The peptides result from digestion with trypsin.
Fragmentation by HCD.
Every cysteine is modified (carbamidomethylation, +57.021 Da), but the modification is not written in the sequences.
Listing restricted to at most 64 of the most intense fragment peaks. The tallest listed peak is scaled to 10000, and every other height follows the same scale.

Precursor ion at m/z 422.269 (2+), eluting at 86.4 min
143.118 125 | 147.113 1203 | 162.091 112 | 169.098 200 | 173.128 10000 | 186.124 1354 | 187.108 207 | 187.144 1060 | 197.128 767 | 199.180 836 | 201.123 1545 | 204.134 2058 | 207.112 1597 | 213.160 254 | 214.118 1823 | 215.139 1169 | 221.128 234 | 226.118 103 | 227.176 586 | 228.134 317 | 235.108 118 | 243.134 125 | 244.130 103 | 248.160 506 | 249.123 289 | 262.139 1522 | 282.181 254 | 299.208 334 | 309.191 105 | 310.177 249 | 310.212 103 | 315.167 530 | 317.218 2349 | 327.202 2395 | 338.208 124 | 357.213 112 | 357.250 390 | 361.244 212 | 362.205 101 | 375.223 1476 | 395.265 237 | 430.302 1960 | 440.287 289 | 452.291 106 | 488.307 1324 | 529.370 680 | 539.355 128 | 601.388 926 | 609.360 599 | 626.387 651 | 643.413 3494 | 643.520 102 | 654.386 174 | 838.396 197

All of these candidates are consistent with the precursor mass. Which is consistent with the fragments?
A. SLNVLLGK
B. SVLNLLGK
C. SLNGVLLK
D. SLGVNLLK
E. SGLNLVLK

The answer is A. b and y ions matched in the spectrum: 8 for A, 5 for B, 5 for C, 4 for D and 1 for E.

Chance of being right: 0.99
Peak labels: y1 = 147.113, a2 = 173.128, y2-H2O = 186.124, y2-NH3 = 187.108, internal LL-CO = 199.180, b2 = 201.123, y2 = 204.134, internal VL = 213.160, internal NV = 214.118, internal LL = 227.176, internal LN = 228.134, y3-H2O = 299.208, b3 = 315.167, y3 = 317.218, internal LNV = 327.202, y4 = 430.302, internal LNVL = 440.287, y5 = 529.370, y6-NH3 = 626.387, y6 = 643.413